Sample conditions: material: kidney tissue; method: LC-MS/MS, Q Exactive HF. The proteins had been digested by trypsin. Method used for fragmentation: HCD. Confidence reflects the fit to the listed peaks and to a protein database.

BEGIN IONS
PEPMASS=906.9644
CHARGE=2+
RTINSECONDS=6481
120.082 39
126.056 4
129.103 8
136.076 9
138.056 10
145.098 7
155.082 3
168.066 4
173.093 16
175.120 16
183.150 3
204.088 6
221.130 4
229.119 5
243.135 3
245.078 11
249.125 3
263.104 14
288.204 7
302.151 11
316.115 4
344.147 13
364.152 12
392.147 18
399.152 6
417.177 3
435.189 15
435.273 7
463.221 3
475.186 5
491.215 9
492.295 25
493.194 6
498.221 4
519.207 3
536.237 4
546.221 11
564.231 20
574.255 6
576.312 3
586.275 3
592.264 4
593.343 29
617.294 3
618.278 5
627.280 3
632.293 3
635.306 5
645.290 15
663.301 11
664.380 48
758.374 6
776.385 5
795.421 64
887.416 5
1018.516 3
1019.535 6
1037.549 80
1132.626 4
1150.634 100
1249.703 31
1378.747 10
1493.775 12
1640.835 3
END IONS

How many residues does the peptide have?
The peptide is 16 residues long.

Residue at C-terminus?
Arginine (R).

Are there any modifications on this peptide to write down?
None to report.

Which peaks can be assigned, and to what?
1150.63 [y10], 1037.55 [y9], 795.42 [y7], 664.38 [y6], 120.08 [imm F], 1249.70 [y11], 593.34 [y5], 492.30 [y4], 564.23 [b5], 392.15 [internal FDE], 175.12 [y1], 173.09 [b2], 645.29 [b6-H2O], 435.19 [b4], 263.10 [internal FD], 344.15 [internal DEV], 1493.78 [y13], 364.15 [internal TFD], 546.22 [b5-H2O], 663.30 [b6], 302.15 [b3-H2O], 245.08 [internal DE], 1378.75 [y12], 491.22 [internal FDEV], 435.27 [y3], 145.10 [a2], 288.20 [y2], 758.37 [b7-H2O], 1019.54 [y9-H2O], 493.19 [internal TFDE], 887.42 [b8-H2O], 635.31 [a6], 776.39 [b7], 229.12 [internal EV], 536.24 [a5], 221.13 [internal TF-CO], 1132.63 [y10-H2O], 243.14 [internal LE], 1018.52 [b9], 155.08 [b2-H2O], 417.18 [b4-H2O], 1640.84 [y14], 576.31 [y5-NH3], 249.13 [internal TF]

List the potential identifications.
ATFDEVLELMATGFLR (prob. 99%)

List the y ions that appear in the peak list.
y1, y2, y3, y4, y5, y6, y7, y9, y10, y11, y12, y13 and y14.